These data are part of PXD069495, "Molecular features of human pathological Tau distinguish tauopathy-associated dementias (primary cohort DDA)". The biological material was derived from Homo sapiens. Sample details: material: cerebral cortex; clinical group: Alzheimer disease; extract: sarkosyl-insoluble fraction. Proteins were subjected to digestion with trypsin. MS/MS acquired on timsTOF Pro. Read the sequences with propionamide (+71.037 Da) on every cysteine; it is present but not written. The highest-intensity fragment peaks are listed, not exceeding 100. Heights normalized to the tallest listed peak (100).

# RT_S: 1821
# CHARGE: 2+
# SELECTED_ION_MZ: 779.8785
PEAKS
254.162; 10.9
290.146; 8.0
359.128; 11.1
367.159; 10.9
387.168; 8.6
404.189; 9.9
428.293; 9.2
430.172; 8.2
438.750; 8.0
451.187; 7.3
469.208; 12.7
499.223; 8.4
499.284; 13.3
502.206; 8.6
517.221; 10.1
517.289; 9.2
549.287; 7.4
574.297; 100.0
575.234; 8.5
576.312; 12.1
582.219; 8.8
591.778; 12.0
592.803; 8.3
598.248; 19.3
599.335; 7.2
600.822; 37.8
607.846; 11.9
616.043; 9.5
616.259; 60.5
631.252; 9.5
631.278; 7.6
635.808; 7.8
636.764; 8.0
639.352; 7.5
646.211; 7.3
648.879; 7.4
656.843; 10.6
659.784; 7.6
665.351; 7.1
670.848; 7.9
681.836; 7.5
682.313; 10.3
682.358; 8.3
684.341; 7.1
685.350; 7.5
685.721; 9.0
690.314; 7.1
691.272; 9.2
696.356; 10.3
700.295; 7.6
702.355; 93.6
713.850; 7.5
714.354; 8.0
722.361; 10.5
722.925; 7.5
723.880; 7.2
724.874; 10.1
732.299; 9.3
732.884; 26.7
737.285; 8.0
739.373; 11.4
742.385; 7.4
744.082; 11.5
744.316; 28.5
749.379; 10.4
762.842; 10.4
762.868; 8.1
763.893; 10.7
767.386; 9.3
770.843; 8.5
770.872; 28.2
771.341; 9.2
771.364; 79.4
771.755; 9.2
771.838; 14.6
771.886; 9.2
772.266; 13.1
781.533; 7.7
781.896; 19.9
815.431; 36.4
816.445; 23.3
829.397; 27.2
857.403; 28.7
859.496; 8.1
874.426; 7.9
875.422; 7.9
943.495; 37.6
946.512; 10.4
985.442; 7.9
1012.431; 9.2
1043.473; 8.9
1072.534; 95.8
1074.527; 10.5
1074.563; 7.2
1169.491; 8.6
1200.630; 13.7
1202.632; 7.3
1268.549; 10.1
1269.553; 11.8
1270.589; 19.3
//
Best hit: [Formyl]-SNEKEQLQGLNDR
How sure: about even, 55%
Next best: S[Formyl]NEKEQLQGLNDR (less likely, 35%)
The fragments leave the site open.
Protein: Neurofilament medium polypeptide (NEFM, P07197)
Protein positions: 99-111
Species: Homo sapiens
Measured neutral mass: 1557.742 Da
Ion assignments for the first candidate: 290.146: y2 +DR, 404.189: y3 +N, 574.297: y5 +GL, 702.355: y6 +Q, 815.431: y7 +L, 943.495: y8 +Q, 1072.534: y9 +E, 1200.630: y10 +K, 600.822: y10^2, 665.351: y11^2 +E, 722.361: y12^2 +N, 616.259: b5, 744.316: b6 +Q, 857.403: b7 +L, 985.442: b8 +Q, 387.168: y3-NH3, 684.341: y6-H2O, 713.850: y12-NH3^2, 469.208: b4-H2O, 598.248: b5-H2O, 770.872: p-H2O^2, 771.364: p-NH3^2, 499.284: int KEQL, 714.354: y12-NH3^2 M+1